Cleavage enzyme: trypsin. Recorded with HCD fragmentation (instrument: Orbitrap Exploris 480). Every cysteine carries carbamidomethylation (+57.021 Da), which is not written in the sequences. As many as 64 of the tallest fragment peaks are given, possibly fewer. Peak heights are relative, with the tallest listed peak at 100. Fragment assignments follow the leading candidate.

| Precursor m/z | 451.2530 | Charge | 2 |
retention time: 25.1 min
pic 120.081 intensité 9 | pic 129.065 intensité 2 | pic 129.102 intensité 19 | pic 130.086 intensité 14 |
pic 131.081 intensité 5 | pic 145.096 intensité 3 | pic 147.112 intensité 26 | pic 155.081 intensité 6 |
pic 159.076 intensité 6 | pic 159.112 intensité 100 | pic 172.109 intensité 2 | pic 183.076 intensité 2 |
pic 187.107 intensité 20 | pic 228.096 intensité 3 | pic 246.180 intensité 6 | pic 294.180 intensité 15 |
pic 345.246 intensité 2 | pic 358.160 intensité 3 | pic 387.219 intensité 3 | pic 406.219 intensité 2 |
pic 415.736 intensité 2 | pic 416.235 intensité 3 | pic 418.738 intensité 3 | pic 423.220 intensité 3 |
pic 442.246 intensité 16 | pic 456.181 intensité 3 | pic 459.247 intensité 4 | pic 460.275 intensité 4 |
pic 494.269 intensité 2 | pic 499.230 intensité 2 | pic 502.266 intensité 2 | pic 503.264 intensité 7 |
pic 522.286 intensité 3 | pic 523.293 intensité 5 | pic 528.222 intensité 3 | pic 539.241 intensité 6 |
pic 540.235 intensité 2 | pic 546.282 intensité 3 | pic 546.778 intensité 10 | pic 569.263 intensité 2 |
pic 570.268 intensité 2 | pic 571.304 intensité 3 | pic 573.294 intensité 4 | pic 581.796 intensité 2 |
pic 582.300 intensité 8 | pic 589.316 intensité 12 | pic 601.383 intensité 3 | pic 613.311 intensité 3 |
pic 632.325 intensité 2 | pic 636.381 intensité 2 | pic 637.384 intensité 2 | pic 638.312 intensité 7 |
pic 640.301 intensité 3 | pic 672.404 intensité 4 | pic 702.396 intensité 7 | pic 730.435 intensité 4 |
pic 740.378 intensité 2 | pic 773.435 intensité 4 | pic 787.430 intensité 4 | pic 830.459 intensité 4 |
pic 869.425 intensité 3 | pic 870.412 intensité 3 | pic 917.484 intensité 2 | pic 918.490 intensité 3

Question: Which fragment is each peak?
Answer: y1 +K 147.112 | y2 +V 246.180 | y3 +V 345.246 | y4 +D 460.275 | y5 +E 589.316 | y6 +L 702.396 | y7 +A 773.435 | y7(2+) 387.219 | y1-18 129.102 | y1-17 130.086 | y5-18 571.304 | b2-17 183.076 | b5-18 539.241 | b5-17 540.235 | b6-18 638.312 | a2 172.109 | prec-18(2+) 442.246 | int(LED) 358.160

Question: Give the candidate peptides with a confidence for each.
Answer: QALEDVVK
Confidence: 0.99

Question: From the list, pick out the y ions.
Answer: y1, y2, y3, y4, y5, y6 and y7.

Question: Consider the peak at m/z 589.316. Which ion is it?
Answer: The signal at m/z 589.316 is annotated y5: the last 5 residues (EDVVK), charge 1+.